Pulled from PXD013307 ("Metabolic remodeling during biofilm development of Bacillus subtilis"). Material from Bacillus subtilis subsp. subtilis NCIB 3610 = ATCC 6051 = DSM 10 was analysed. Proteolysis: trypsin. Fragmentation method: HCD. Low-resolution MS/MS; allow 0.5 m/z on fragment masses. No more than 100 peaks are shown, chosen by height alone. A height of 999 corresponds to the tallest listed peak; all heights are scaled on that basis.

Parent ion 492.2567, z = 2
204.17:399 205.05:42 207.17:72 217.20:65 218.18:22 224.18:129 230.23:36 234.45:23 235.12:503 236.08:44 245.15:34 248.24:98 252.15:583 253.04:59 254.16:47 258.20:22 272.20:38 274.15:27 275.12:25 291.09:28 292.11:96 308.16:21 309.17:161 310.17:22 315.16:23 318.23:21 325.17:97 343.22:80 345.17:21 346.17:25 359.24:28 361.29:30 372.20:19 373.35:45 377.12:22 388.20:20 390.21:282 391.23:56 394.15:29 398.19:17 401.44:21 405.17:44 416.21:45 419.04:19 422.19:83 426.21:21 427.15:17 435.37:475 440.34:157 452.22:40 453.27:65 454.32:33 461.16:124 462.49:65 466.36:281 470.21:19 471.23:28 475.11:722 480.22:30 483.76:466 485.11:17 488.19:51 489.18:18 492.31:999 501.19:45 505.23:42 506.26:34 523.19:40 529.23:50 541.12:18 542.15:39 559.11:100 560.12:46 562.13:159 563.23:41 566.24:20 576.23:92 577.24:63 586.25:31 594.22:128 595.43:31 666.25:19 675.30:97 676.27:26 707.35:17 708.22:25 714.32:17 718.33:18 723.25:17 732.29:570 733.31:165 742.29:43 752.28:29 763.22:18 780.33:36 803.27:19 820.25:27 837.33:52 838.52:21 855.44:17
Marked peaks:
| m/z | ion |
|---|---|
| 204.17 | y2 +GK |
| 390.21 | y3 +W |
| 461.16 | y4 +A |
| 562.13 | y5 +T |
| 675.30 | y6 +I |
| 732.29 | y7 +G |
| 435.37 | y8 2+ +H |
| 252.15 | b2 +NH |
| 309.17 | b3 +G |
| 422.19 | b4 +I |
| 523.19 | b5 +T |
| 594.22 | b6 +A |
| 780.33 | b7 +W |
| 837.33 | b8 +G |
| 714.32 | y7-H2O |
| 235.12 | b2-NH3 |
| 291.09 | b3-H2O |
| 292.11 | b3-NH3 |
| 405.17 | b4-NH3 |
| 505.23 | b5-H2O |
| 576.23 | b6-H2O |
| 224.18 | a2 |
| 391.23 | y3 isotope |
| 563.23 | y5 isotope |
| 676.27 | y6 isotope |
| 733.31 | y7 isotope |
| 838.52 | b8 isotope |
Best match: NHGITAWGK (prob. 99%)
Mods: none; Molecular formula: C44H66N14O12; Calculated monoisotopic mass: 982.4985 Da; Matched intensity: 47%; Bond coverage: 8 of 8; From protein: Methylthioribulose-1-phosphate dehydratase (mtnB, O31668); Location: 170-178; Order taken from the database: none